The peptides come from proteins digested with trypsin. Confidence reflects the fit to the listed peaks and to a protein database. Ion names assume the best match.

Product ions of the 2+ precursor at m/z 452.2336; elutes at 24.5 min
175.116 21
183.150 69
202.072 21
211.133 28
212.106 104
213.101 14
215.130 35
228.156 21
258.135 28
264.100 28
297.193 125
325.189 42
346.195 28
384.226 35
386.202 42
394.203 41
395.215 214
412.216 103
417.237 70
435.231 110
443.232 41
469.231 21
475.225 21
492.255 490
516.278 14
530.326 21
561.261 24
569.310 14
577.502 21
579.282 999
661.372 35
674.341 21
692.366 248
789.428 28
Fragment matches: 175.116 is y1, 212.106 is b3, 297.193 is a4, 325.189 is b4, 384.226 is a5, 386.202 is y7-H2O²⁺, 394.203 is b5-H2O, 395.215 is y7²⁺, 412.216 is b5, 435.231 is y3, 443.232 is parent-H2O²⁺, 469.231 is b6, 475.225 is y4-NH3, 492.255 is y4, 561.261 is y5-H2O, 579.282 is y5, 674.341 is y6-H2O, 692.366 is y6, 789.428 is y7
Hits:
1. GGPLSGPYR, 99%
Modified residues: none | Monoisotopic mass: 902.4610 Da | Measured neutral mass: 902.453 Da | Order not fixed by the main ion series: P7-Y8